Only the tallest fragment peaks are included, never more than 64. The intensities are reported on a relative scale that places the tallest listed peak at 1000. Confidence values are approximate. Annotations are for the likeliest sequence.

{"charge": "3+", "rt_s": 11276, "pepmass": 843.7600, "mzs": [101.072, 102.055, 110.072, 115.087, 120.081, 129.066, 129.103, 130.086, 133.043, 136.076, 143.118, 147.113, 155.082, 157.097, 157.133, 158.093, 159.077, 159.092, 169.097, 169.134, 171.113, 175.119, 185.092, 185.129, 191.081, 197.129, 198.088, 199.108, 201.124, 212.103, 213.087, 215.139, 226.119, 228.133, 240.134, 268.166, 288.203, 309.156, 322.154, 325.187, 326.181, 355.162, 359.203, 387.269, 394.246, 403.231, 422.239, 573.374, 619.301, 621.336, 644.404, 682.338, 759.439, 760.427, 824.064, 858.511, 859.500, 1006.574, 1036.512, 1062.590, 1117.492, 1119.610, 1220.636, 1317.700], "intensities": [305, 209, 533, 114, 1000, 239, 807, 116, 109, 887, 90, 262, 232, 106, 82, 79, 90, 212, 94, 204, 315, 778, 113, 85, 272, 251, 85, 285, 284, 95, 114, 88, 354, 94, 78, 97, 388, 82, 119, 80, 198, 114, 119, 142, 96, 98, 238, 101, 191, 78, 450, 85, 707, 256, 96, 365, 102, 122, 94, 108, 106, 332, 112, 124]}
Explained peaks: 175.119 = y_1; 387.269 = y_3; 573.374 = y_5; 644.404 = y_6; 759.439 = y_7; 858.511 = y_8; 1062.590 = y_10; 1119.610 = y_11; 1317.700 = y_13; 129.066 = b_2; 621.336 = b_8; 158.093 = y_1-NH3; 1220.636 = y_26-H2O++; 101.072 = a_2; 212.103 = internal-GPG; 226.119 = internal-GAP; 228.133 = internal-GLG; 268.166 = internal-PGL; 309.156 = internal-PGPG; 325.187 = internal-GPGL; 422.239 = internal-PGPGL; 120.081 = imm(F); 133.043 = imm(C(cam))
Peptide matches: {"AGAPGPGLGLC(cam)SSSPTGGFVDASVLVR": 0.90}
Monoisotopic mass: 2528.2693 Da | Error: -4.4 ppm | Matched intensity: 43% | Protein match: E1A-binding protein p400 (EP400, Q96L91) | Order not fixed by the main ion series: A1-G2, A3-L8, G9-S14, P15-T16, G18-F19, S23-V24, L25-V26

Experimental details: This sample is of Homo sapiens origin. Primary PBMCs stimulated and dexamethasone-treated; nuclear proteins extracted and fractionated into four fractions; shotgun LC-MS/MS on a Q Exactive. Conditions of this sample: material: peripheral blood mononuclear cells; treatment: inflammatory stimulation plus dexamethasone; extract: nuclear proteins; method: Q Exactive LC-MS/MS. Protease used: trypsin. Fragmentation: HCD.